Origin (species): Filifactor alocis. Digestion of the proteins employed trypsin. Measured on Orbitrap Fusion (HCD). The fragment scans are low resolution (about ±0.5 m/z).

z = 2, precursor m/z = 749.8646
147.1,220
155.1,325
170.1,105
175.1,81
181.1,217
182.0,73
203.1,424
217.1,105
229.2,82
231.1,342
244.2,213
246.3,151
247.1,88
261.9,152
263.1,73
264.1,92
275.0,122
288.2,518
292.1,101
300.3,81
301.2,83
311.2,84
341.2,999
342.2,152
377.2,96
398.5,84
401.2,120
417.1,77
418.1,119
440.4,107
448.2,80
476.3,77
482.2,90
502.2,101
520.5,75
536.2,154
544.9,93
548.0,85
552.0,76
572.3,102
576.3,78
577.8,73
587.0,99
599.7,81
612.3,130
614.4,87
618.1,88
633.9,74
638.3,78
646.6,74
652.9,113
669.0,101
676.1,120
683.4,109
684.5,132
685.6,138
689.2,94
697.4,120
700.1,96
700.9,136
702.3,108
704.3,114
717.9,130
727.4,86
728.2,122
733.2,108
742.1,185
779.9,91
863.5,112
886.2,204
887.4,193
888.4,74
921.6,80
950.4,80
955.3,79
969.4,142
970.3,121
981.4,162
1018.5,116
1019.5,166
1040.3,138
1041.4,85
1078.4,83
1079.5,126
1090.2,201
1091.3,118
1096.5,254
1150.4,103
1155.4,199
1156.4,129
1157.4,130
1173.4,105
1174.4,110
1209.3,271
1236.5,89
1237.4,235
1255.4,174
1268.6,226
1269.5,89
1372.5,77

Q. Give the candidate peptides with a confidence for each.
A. VMLDANQDGDVPPK
Confidence: firm

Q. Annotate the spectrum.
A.
| m/z | ion |
|---|---|
| 147.1 | y1 |
| 244.2 | y2 |
| 341.2 | y3 |
| 612.3 | y6 |
| 727.4 | y7 |
| 969.4 | y9 |
| 1155.4 | y11 |
| 1268.6 | y12 |
| 231.1 | b2 |
| 476.3 | y9-H2O++ |
| 203.1 | a2 |
| 502.2 | a5 |
| 1156.4 | y11 M+1 |
| 1269.5 | y12 M+1 |

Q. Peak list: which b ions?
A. b2.

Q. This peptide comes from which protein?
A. Uncharacterized protein (HMPREF0389_01684, E8RK83), residues 175 to 188.